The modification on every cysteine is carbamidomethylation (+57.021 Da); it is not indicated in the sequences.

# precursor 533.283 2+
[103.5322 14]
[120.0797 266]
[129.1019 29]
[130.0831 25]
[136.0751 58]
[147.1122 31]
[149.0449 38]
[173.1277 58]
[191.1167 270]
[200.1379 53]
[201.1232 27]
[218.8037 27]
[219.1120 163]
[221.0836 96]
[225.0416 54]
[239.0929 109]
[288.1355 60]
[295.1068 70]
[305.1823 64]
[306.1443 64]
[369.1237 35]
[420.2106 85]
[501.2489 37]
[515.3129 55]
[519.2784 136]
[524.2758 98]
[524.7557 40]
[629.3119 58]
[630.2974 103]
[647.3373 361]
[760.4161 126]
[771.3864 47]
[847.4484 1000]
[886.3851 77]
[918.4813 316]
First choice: FASIQVDSAK
Est. probability: 99%
Chemical formula: C47H76N12O16
Calculated mass: 1064.5502 Da
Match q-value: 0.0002
Source protein: 26S proteasome non-ATPase regulatory subunit 2 (Rpn1, Q9VW54)
Location: 356-365
Protein's organism: Drosophila melanogaster
Observed mass: 1064.551 Da
Residues whose order the peaks leave open: S8-A9
Fragment assignments:
  147.1122 y1
  305.1823 y3
  420.2106 y4
  519.2784 y5
  647.3373 y6
  760.4161 y7
  847.4484 y8
  918.4813 y9
  219.1120 b2
  306.1443 b3
  129.1019 y1-H2O
  200.1379 y2-H2O
  201.1232 y2-NH3
  630.2974 y6-NH3
  288.1355 b3-H2O
  191.1167 a2
  524.2758 p-H2O++
  120.0797 immonium F

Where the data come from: Sample from Drosophila melanogaster. The sample: strain: S2 cells; material: nuclear extract; extract: immunoprecipitation eluate. Protein digestion was performed with trypsin. MS/MS acquired on Orbitrap Fusion Lumos.